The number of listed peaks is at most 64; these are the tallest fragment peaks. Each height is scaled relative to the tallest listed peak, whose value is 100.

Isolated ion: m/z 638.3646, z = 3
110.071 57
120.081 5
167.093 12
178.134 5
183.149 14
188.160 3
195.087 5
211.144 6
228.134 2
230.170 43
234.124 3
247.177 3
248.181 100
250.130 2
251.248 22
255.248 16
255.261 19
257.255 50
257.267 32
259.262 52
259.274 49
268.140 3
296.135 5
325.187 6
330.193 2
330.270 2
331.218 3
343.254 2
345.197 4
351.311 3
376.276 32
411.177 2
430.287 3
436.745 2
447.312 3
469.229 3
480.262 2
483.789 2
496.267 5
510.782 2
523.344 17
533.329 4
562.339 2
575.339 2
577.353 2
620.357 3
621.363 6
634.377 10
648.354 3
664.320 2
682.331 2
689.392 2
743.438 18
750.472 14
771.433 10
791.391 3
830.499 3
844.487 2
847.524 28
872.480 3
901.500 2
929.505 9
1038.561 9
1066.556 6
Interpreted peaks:
y(1)	376.276
y(2)	523.344
y(4)	750.472
y(5)	847.524
b(1)	343.254
b(2)	430.287
b(3)	577.353
b(4)	634.377
b(5)	771.433
b(6)	872.480
b(6)++	436.745
b(7)	929.505
b(8)	1066.556
y(3)-NH3	620.357
y(5)-NH3	830.499
a(5)	743.438
a(6)	844.487
a(8)	1038.561
int. GHT	296.135
int. PLN	325.187
Imm-H	110.071
Imm-F	120.081
tag ion	230.170
Best hit: (+229.16)-LSFGHTGHPLNFK(+229.16)
Confidence in the match: 0.99
Not ruled out: none
Calculated mass: 1912.0725 Da; Share of listed intensity explained: 39%; Bonds covered: 11 of 12; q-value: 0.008; Observed mass: 1912.072 Da; Order taken from the database: L10-N11

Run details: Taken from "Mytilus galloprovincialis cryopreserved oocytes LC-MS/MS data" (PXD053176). The origin of the sample is Mytilus galloprovincialis. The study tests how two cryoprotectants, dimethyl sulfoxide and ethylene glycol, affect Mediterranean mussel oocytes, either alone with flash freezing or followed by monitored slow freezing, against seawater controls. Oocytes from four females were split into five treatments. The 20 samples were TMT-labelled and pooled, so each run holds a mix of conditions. The sample was digested using trypsin. Instrument used: LTQ Orbitrap Elite.